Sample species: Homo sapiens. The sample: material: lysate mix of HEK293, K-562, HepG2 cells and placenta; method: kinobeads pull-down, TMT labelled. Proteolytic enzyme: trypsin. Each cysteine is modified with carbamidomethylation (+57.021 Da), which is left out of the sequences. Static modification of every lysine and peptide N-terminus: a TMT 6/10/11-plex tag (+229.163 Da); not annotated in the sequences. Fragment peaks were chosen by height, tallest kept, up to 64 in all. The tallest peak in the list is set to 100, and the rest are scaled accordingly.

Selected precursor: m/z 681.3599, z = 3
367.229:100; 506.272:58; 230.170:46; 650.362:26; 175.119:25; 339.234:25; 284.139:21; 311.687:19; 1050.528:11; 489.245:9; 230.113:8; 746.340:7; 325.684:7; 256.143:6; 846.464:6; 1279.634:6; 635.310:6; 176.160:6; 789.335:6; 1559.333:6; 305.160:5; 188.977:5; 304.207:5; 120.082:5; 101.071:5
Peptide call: HPWLTQSSIQEPSFR
Certainty: near certain
Modified residues: only the fixed ones; Share of listed intensity explained: 88%; Protein: Serine/threonine-protein kinase 17A (STK17A, Q9UEE5); Organism: Homo sapiens; Neutral mass: 2041.058 Da; Residues the ladder does not order: P2-W3, T5-Q6, S7-Q10, P12-F14
Marked peaks: 101.07 is imm(Q); 120.08 is imm(F); 175.12 is y1; 230.11 is int. TQ; 230.17 is intact tag; 256.14 is int. PW-CO; 284.14 is int. PW; 305.16 is y2-NH3; 325.68 is b3++; 339.23 is a1; 367.23 is b1; 489.25 is y4-NH3; 506.27 is y4; 635.31 is y5; 650.36 is b3; 746.34 is y6-NH3; 1050.53 is y9; 1279.63 is y11